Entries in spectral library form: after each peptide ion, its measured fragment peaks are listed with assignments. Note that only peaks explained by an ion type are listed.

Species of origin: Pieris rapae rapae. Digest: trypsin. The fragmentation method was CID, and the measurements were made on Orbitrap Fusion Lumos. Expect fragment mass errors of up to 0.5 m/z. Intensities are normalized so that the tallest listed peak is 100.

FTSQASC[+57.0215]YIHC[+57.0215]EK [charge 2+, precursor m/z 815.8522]
{436.09, 30}(y3) {573.15, 70}(y4) {574.02, 16}(y4 isotope) {682.72, 17}(y11-H2O 2+) {686.14, 22}(y5) {691.95, 100}(y11 2+)
{764.23, 12}(b7-H2O) {807.06, 31}(parent-H2O 2+) {849.20, 26}(y6) {1009.27, 18}(y7) {1010.17, 12}(y7 isotope) {1040.44, 13}(b9-H2O)
{1079.32, 11}(y8-NH3) {1096.38, 74}(y8) {1097.30, 33}(y8 isotope) {1167.32, 46}(y9) {1168.29, 28}(y9 isotope) {1195.41, 20}(b10)
P(correct): 99%